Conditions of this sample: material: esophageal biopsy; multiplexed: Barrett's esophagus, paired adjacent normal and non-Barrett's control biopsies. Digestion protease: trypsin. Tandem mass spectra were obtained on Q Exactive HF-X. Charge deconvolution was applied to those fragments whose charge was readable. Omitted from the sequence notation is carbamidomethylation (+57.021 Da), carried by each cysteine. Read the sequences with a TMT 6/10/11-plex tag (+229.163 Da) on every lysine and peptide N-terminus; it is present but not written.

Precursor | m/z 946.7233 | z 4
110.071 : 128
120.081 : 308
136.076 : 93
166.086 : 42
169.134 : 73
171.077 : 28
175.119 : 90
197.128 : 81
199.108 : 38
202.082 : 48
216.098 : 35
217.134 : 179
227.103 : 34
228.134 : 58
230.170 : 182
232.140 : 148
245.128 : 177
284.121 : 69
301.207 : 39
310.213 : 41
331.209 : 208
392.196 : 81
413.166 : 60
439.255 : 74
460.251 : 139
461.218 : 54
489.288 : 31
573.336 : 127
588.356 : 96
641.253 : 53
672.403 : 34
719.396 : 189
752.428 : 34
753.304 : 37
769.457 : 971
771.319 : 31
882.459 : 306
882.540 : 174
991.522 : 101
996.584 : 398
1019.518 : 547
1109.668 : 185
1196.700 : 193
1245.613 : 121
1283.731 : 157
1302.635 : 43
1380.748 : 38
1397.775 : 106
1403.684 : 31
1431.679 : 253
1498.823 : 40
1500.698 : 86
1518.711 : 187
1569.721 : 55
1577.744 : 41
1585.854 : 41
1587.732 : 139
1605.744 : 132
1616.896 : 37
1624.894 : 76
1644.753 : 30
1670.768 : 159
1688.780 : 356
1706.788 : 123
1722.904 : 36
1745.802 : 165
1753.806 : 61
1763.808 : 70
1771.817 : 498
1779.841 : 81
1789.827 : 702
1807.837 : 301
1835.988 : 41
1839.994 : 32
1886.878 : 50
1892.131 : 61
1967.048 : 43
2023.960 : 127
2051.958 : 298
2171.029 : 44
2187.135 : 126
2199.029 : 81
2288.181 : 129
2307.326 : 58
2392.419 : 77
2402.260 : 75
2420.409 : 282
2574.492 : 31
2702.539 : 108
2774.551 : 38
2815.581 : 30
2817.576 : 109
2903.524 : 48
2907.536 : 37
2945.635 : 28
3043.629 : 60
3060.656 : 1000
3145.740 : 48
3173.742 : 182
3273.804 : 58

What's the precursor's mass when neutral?
A neutral mass of 3782.864 Da follows from (m/z − 1.00728) × 4.

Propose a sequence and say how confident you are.
1. ASTVMYHPEGESSTTPFFSTNSSLNLPVLEVGR 99%

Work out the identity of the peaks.
y_7+ (769.457); b_15-H2O+ (1789.827); b_7+ (1019.518); y_9+ (996.584); b_14-H2O+ (1688.780); immonium F (120.081); b_6+ (882.459); b_15+ (1807.837); b_17+ (2051.958); b_11+ (1431.679); y_3+ (331.209); y_11+ (1196.700); b_5+ (719.396); b_12+ (1518.711); y_10+ (1109.668); cleaved tag (230.170); internal PF-CO (217.134); internal PF (245.128); y_8+ (882.540); y_12+ (1283.731); y_2+ (232.140); y_4+ (460.251); b_13-H2O+ (1587.732); b_13+ (1605.744); immonium H (110.071); a_17+ (2023.960); y_5+ (573.336); b_14+ (1706.788); b_9+ (1245.613); y_13+ (1397.775); a_7+ (991.522); b_4+ (588.356); immonium Y (136.076); y_1+ (175.119); b_12-H2O+ (1500.698); internal PV (197.128); b_18+ (2199.029); internal PFF (392.196); a_15+ (1779.841); internal PVLE (439.255); internal PV-CO (169.134); internal PEGE (413.166); internal LN (228.134); b_16-H2O+ (1886.878); internal NS (202.082); a_18+ (2171.029); b_10+ (1302.635); a_13+ (1577.744); internal LPV (310.213); y_15+ (1585.854); y_14+ (1498.823); b_1+ (301.207); y_13-NH3+ (1380.748); internal TP (199.108); internal TN (216.098); y_6+ (672.403); internal PE (227.103); y_7-NH3+ (752.428); b_3+ (489.288); a_11+ (1403.684)

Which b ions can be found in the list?
b1, b3, b4, b5, b6, b7, b9, b10, b11, b12, b13, b14, b15, b17 and b18.